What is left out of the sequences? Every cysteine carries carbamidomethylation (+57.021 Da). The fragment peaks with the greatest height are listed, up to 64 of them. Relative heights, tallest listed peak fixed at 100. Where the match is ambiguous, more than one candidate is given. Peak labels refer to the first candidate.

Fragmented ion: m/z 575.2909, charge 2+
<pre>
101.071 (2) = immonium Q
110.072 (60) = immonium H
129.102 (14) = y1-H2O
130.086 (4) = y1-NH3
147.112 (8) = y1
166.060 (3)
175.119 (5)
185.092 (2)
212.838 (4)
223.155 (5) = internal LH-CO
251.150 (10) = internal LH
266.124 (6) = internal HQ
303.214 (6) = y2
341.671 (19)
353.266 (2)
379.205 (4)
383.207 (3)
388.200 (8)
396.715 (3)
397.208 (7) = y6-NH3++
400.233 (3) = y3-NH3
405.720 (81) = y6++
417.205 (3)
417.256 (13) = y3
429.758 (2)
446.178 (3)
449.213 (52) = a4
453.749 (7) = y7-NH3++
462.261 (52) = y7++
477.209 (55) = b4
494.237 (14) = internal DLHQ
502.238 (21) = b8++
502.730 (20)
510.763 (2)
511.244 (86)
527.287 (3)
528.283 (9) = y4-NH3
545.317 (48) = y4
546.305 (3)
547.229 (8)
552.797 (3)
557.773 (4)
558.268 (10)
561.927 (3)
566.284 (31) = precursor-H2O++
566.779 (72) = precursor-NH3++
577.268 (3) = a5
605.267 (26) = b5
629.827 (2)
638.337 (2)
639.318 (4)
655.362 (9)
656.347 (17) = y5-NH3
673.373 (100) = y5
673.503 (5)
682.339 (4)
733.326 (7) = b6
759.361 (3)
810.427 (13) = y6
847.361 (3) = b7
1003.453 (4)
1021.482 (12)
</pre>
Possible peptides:
1. [Gln->pyro-Glu]-QDLHQQNRK (confidence 0.99)
Modifications: cyclisation to pyroglutamate on the N-terminus | Molecular formula: C47H76N18O16 | Monoisotopic mass: 1148.5687 Da | Intensity explained: 75% | Bond coverage: 7 of 8 | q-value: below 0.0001 | Measured neutral mass: 1148.567 Da | Order not shown by the fragments: Q1-D2

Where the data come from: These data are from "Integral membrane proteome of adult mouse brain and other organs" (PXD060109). The sample analysed here came from Mus musculus. The sample: genotype: wild type; material: lung; extract: integral membrane fraction (carbonate-extracted); time: adult. Cleaved with trypsin.